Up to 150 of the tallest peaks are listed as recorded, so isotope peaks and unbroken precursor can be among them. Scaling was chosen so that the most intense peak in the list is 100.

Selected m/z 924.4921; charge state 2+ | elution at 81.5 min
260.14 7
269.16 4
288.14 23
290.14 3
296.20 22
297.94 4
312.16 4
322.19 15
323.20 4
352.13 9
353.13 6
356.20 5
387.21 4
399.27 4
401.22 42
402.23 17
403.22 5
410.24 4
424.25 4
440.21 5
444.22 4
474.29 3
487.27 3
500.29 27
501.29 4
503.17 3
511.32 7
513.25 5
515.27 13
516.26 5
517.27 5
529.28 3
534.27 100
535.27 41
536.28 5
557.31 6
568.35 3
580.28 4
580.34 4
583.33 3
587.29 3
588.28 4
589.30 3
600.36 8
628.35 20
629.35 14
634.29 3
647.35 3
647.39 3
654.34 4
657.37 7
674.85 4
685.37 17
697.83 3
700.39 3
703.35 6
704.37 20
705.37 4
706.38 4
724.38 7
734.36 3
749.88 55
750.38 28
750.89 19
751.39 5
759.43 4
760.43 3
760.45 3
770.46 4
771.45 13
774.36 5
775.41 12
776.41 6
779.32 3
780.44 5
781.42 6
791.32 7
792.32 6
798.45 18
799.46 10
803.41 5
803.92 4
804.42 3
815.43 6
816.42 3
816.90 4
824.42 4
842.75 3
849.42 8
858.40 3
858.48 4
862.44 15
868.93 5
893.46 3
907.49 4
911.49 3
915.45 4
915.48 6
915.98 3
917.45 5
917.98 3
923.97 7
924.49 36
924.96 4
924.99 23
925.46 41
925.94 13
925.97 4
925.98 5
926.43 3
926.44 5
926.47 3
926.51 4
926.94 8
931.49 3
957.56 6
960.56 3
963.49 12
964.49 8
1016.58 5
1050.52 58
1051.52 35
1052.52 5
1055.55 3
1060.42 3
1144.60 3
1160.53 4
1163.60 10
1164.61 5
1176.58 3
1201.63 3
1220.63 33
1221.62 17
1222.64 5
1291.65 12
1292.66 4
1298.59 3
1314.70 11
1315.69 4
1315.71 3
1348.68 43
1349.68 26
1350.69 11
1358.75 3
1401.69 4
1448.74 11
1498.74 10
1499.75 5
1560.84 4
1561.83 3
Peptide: IC(+71.04)LVGAGISTSAGIPDFR
Probability: 99%
Next best: none
Mods: propionamide on C2
Formula: C81H134N22O25S
Precursor error: +4.6 ppm
Matched intensity: 57%
Cleavages seen: 14 of 17
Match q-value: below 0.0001
Taxon: Homo sapiens
Cleavage: one end was not made by the enzyme
Residues whose order the peaks leave open: I1-C2, P15-D16, F17-R18
Labelled peaks: a2 260.14; b2 288.14; y2 322.19; internal C(+71.04)LV 387.21; b3 401.22; b3+i 402.23; b4 500.29; b4+i 501.29; y4 534.27; y4+i 535.27; y4+2i 536.28; b5 557.31; a6 600.36; b6 628.35; b6+i 629.35; y5 647.35; y14²⁺ 674.85; b7 685.37; y6 704.37; y6+i 705.37; y6+2i 706.38; y15²⁺ 724.38; a8 770.46; y7 775.41; b8-H2O 780.44; b8 798.45; b8+i 799.46; y8 862.44; p-H2O²⁺ 915.48; p-H2O²⁺+i 915.98; p²⁺ 924.49; p²⁺+i 924.99; y9 963.49; y9+i 964.49; y10 1050.52; y10+i 1051.52; y10+2i 1052.52; b11-H2O 1055.55; b12 1144.60; y11 1163.60; y11+i 1164.61; b13 1201.63; y12 1220.63; y13 1291.65; y13+i 1292.66; b14 1314.70; b14+i 1315.71; y14 1348.68; y14+i 1349.68; y14+2i 1350.69; y16 1560.84

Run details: Species of origin: Homo sapiens. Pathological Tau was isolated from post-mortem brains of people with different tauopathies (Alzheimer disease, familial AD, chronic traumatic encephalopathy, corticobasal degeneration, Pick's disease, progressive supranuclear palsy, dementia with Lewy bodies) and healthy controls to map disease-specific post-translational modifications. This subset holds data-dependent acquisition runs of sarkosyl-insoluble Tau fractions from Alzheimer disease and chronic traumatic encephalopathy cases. The sample: material: cerebral cortex; clinical group: chronic traumatic encephalopathy; extract: sarkosyl-insoluble fraction. Peptides were generated by digestion with trypsin. Measured on timsTOF Pro.